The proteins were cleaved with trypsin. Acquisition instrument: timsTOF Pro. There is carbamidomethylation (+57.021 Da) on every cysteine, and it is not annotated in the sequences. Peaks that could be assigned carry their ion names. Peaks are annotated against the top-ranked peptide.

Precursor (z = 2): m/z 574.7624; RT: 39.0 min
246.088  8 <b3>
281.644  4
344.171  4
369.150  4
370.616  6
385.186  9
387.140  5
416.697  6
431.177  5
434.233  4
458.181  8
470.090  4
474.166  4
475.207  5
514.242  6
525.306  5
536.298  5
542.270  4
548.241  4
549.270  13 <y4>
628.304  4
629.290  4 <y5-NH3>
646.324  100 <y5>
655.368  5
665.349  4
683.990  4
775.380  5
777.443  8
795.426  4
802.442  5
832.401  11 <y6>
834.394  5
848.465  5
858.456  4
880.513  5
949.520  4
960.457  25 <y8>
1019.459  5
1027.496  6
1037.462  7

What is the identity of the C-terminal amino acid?
Arginine, i.e. R.

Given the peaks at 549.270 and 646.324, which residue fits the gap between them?
The distance between the peaks is 97.054, which fits the residue mass of proline (P), 97.053.

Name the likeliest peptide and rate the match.
GMGAWPTWSR
Match probability: 99%

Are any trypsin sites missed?
Zero missed sites.

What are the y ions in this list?
y4, y5, y6 and y8.

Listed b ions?
b3.

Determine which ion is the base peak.
It is y5 at m/z 646.324: the last 5 residues (PTWSR), charge 1+.